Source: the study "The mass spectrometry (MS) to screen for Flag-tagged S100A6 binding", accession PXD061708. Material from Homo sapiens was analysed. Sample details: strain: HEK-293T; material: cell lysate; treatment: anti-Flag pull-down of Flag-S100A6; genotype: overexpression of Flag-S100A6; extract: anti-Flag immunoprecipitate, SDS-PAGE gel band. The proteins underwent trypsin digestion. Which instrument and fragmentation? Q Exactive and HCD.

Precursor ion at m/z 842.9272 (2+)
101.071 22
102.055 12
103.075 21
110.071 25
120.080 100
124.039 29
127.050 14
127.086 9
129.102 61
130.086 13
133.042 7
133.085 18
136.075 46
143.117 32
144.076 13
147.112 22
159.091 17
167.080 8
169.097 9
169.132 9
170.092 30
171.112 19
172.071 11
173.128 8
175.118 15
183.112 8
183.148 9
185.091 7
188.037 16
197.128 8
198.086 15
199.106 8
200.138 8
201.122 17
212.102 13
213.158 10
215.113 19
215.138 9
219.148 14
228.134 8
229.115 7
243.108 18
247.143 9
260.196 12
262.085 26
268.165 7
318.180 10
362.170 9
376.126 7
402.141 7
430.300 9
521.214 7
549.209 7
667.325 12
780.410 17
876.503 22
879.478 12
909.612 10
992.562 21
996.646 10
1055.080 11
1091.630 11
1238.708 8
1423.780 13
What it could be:
* [Carbamidomethyl]-GM[Oxidation]GGAFVLVLYDEIK (0.60)
* [Carbamidomethyl]-GM[Oxidation]GGAFVLVLYDELK (0.10)
The sequence fits with Ile and with Leu.
Peak annotations, taking the likeliest candidate: 102.055 [imm E] | 120.080 [imm F] | 129.102 [y_1-H2O] | 130.086 [y_1-NH3] | 136.075 [imm Y] | 147.112 [y_1] | 198.086 [b_2-CH4SO] | 260.196 [y_2] | 262.085 [b_2] | 318.180 [AFV internal] | 376.126 [b_4] | 667.325 [y_5] | 780.410 [y_6] | 879.478 [y_7] | 992.562 [y_8] | 1091.630 [y_9] | 1238.708 [y_10] | 1423.780 [y_13]